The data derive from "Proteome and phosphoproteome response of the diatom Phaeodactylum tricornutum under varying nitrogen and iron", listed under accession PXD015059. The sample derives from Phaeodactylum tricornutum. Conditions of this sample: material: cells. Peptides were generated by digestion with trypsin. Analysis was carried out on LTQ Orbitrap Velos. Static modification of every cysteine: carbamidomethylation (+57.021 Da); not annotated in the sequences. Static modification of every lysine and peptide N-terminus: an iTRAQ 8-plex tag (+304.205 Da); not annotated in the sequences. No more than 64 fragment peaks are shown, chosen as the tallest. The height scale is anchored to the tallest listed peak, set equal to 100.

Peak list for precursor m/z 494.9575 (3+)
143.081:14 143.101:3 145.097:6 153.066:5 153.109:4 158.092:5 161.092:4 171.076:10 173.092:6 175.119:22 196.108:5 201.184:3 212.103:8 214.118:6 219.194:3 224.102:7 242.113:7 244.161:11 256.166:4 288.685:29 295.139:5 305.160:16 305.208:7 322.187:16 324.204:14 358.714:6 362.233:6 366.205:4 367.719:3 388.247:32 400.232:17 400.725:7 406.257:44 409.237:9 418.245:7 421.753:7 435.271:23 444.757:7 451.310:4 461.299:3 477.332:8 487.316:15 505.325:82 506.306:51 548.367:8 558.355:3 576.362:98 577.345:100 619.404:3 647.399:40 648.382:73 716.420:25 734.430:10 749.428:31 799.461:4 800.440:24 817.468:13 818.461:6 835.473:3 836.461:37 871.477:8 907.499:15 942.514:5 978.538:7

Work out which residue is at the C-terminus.
R (arginine).

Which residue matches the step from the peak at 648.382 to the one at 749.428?
A difference of 101.046 is observed; it matches threonine (T), residue mass 101.048.

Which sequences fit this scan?
TVAASTAAALFR 99%

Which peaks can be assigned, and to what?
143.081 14 internal AA
143.101 3 ?
145.097 6 internal TA-CO
153.066 5 ?
153.109 4 ?
158.092 5 y1-NH3+
161.092 4 ?
171.076 10 ?
173.092 6 internal TA
175.119 22 y1+
196.108 5 ?
201.184 3 ?
212.103 8 ?
214.118 6 internal AAA
219.194 3 ?
224.102 7 ?
242.113 7 ?
244.161 11 ?
256.166 4 internal AAL
288.685 29 ?
295.139 5 ?
305.160 16 y2-NH3+
305.208 7 ?
322.187 16 y2+
324.204 14 ?
358.714 6 ?
362.233 6 ?
366.205 4 ?
367.719 3 ?
388.247 32 ?
400.232 17 ?
400.725 7 ?
406.257 44 b1+
409.237 9 ?
418.245 7 y3-NH3+
421.753 7 ?
435.271 23 y3+
444.757 7 ?
451.310 4 ?
461.299 3 ?
477.332 8 a2+
487.316 15 b2-H2O+
505.325 82 b2+
506.306 51 y4+
548.367 8 a3+
558.355 3 b3-H2O+
576.362 98 b3+
577.345 100 y5+
619.404 3 a4+
647.399 40 b4+
648.382 73 y6+
716.420 25 b5-H2O+
734.430 10 b5+
749.428 31 y7+
799.461 4 ?
800.440 24 ?
817.468 13 b6-H2O+
818.461 6 y8-H2O+
835.473 3 b6+
836.461 37 y8+
871.477 8 ?
907.499 15 y9+
942.514 5 ?
978.538 7 y10+

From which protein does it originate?
Uncharacterized protein (PTTT1_LOCUS8415, A0A8J9SQ22), residues 71 to 82.